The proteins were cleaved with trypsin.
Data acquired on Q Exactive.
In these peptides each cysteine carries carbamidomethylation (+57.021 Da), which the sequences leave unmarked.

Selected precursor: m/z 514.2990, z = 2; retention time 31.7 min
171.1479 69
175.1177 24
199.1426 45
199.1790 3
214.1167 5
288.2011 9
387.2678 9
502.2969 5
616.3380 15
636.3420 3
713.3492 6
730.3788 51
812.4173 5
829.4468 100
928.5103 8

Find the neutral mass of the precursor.
That works out to 1026.583 Da: (m/z − 1.00728) × 2.

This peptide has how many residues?
It has 9 residues.

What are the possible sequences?
VVVNNDVLR [99%]

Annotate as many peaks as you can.
| m/z | ion |
|---|---|
| 829.4468 | y7 |
| 171.1479 | a2 |
| 730.3788 | y6 |
| 199.1426 | b2 |
| 175.1177 | y1 |
| 616.3380 | y5 |
| 387.2678 | y3 |
| 288.2011 | y2 |
| 928.5103 | y8 |
| 713.3492 | y6-NH3 |
| 214.1167 | internal VN |
| 812.4173 | y7-NH3 |
| 502.2969 | y4 |

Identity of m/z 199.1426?
Assignment for m/z 199.1426: b2, i.e. the first 2 residues (VV), charge 1+.

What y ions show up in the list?
y1, y2, y3, y4, y5, y6, y7 and y8.

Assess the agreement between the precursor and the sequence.
Theory gives m/z 514.2984; the error is then +1.2 ppm.